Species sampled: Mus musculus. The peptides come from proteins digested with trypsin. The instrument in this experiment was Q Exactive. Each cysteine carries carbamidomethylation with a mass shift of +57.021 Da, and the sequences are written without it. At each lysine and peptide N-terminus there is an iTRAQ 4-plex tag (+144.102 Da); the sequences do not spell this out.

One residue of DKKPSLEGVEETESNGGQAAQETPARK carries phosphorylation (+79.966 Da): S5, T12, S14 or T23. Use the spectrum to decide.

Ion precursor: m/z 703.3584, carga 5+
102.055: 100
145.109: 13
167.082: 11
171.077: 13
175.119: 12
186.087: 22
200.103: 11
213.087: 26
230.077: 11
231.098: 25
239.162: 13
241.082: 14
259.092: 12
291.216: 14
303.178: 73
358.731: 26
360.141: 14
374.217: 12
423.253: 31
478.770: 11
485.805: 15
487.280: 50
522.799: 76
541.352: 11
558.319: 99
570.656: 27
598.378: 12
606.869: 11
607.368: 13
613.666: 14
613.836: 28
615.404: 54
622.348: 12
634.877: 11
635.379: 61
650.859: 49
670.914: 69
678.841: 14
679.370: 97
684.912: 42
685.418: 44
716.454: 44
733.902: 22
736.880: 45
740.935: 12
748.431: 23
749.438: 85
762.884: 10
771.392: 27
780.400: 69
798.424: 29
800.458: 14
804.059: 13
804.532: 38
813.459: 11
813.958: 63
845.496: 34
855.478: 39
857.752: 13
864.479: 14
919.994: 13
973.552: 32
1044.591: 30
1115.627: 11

The modification resides on S5; written in full, DKKPS(+79.97)LEGVEETESNGGQAAQETPARK. Take b9²⁺ at 733.902 and b10²⁺ at 798.424: this evidence fits S5 and not T12. S5 accounts for b9²⁺ at 733.902 and b10²⁺ at 798.424, which S14 cannot do. There is a fit between y8²⁺ at 522.799, y9²⁺ at 558.319 and y12²⁺ at 679.370 and S5, and none between y8²⁺ at 522.799, y9²⁺ at 558.319 and y12²⁺ at 679.370 and T23.

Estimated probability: 0.99
Matched peaks: 102.06 imm(E), 145.11 cleaved tag, 186.09 internal GQ, 200.10 internal QA, 213.09 internal ET-H2O, 231.10 internal ET, 241.08 internal EE-H2O, 259.09 internal EE, 291.22 y1, 358.73 y5²⁺, 360.14 internal EET, 423.25 y6²⁺, 478.77 y7-NH3²⁺, 485.81 b5-H3PO4²⁺, 487.28 y7²⁺, 522.80 y8²⁺, 558.32 y9²⁺, 598.38 y4-NH3, 606.87 b7-H3PO4²⁺, 607.37 b7-H3PO4²⁺ 13C, 613.84 y10-NH3²⁺, 615.40 y4, 622.35 y10²⁺, 635.38 b8-H3PO4²⁺, 650.86 y11²⁺, 679.37 y12²⁺, 684.91 b9-H3PO4²⁺, 685.42 b9-H3PO4²⁺ 13C, 716.45 y5, 733.90 b9²⁺, 749.44 b10-H3PO4²⁺, 771.39 y14-NH3²⁺, 798.42 b10²⁺, 804.53 b3, 813.96 b11-H3PO4²⁺, 845.50 y6, 864.48 b12-H3PO4²⁺, 973.55 y7, 1044.59 y8, 1115.63 y9